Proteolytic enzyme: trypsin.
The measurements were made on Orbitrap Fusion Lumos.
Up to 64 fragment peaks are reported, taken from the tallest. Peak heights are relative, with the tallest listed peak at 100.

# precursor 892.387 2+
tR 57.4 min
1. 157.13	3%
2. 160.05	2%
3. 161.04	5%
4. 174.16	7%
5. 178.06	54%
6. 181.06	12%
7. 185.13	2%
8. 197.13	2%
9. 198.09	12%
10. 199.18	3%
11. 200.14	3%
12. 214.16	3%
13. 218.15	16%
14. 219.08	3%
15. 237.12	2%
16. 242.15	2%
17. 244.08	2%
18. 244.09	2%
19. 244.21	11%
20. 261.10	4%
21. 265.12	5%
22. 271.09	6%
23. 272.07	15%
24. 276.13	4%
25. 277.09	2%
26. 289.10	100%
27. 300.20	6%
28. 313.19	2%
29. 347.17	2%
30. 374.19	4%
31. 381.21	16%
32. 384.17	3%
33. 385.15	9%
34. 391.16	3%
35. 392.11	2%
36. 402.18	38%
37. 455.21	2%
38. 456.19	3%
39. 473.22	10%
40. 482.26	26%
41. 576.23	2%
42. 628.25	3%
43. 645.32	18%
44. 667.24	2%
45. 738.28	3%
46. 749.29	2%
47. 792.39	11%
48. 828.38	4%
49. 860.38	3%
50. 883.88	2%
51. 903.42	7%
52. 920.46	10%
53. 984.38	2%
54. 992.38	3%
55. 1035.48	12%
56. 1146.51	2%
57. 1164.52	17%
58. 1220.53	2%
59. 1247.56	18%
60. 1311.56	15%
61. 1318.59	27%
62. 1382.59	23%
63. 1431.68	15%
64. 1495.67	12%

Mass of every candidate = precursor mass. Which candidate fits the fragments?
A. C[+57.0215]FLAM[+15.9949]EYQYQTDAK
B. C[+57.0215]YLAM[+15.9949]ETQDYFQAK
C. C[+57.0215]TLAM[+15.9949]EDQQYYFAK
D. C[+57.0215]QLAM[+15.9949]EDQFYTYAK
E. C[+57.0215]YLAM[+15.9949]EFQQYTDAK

Selected: D, C[+57.0215]QLAM[+15.9949]EDQFYTYAK. In terms of matched b and y ions, the counts are 1 for A, 1 for B, 1 for C, 16 for D and 1 for E.

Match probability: 99%
Ions assigned: 289.10 (b2), 402.18 (b3), 1318.59 (y11-CH4SO), 482.26 (y4), 1382.59 (y11), 1247.56 (y10-CH4SO), 645.32 (y5), 1164.52 (y9), 218.15 (y2), 381.21 (y3), 1311.56 (y10), 1431.68 (y12-CH4SO), 272.07 (b2-NH3), 1035.48 (y8), 1495.67 (y12), 792.39 (y6), 473.22 (b4), 920.46 (y7), 385.15 (b3-NH3), 903.42 (y7-NH3), 271.09 (b2-H2O), 265.12 (int. YT), 374.19 (a3), 276.13 (int. QF), 261.10 (a2), 157.13 (int. LA-CO), 860.38 (precursor-CH4SO++), 384.17 (b3-H2O), 992.38 (b8), 200.14 (y2-H2O), 391.16 (int. DQF), 456.19 (b4-NH3), 214.16 (int. QL-CO), 219.08 (int. AM[+15.9949]), 244.09 (int. DQ), 277.09 (int. M[+15.9949]E), 313.19 (int. QLA), 237.12 (int. YT-CO), 242.15 (int. QL), 1146.51 (y9-H2O), 392.11 (int. M[+15.9949]ED), 749.29 (b6), 185.13 (int. LA), 455.21 (b4-H2O)